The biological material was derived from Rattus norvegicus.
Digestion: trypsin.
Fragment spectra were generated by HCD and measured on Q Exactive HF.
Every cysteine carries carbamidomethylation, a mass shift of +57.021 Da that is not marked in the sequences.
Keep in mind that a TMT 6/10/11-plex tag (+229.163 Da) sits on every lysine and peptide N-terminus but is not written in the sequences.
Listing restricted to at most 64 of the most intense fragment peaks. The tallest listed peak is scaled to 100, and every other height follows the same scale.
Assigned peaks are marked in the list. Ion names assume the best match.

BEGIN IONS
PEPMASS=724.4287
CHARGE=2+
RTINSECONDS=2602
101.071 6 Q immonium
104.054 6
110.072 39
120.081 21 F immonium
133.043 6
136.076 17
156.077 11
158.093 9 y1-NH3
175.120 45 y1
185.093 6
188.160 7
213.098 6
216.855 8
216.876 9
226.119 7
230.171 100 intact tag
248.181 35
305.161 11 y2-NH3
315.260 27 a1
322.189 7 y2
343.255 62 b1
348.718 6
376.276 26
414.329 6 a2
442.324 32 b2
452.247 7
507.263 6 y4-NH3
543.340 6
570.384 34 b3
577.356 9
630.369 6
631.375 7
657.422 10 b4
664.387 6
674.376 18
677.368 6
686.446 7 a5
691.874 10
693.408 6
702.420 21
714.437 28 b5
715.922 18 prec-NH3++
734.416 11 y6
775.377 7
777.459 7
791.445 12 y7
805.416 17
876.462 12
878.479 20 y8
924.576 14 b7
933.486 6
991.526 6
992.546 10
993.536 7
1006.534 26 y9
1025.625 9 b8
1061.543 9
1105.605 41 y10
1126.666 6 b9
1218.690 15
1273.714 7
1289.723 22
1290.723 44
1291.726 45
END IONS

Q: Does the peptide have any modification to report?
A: Nope.

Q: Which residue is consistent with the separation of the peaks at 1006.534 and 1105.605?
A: It works out to 99.071, which fits valine (V) (residue mass 99.068).

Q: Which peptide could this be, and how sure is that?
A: LVQSGPLTTFR
Posterior probability: 0.99
Other possibilities: n/a